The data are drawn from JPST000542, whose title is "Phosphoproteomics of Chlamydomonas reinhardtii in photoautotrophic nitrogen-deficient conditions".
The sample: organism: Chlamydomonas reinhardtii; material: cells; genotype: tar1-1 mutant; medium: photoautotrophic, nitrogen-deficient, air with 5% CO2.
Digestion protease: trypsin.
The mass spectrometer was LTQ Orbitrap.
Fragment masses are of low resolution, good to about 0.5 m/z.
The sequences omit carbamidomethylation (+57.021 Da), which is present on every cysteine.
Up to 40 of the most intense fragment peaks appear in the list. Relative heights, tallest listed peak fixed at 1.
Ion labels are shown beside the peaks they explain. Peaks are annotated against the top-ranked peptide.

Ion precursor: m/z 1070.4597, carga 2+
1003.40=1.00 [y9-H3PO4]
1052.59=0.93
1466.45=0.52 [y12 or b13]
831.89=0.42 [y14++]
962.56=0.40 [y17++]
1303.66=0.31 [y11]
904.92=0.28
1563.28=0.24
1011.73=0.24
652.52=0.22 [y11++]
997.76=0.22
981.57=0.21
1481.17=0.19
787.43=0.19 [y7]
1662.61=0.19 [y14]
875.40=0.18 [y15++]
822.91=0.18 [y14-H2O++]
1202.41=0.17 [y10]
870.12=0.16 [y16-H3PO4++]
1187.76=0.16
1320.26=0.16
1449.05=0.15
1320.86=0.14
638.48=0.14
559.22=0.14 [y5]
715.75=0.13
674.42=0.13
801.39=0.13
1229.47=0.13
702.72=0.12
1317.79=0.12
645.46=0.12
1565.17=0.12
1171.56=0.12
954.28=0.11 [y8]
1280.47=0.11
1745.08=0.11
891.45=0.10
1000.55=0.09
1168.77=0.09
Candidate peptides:
* SESSSPVYTTM[Oxidation]S[Phospho]LDGQNLK (85%)
* SESSSPVYTT[Phospho]M[Oxidation]SLDGQNLK (10%)
Mass error: -1.4 ppm | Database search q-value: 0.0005 | Neutral mass: 2138.905 Da | Order not fixed by the main ion series: S1-E2, P6-Y8, T10-M11, L13-D14, G15-K19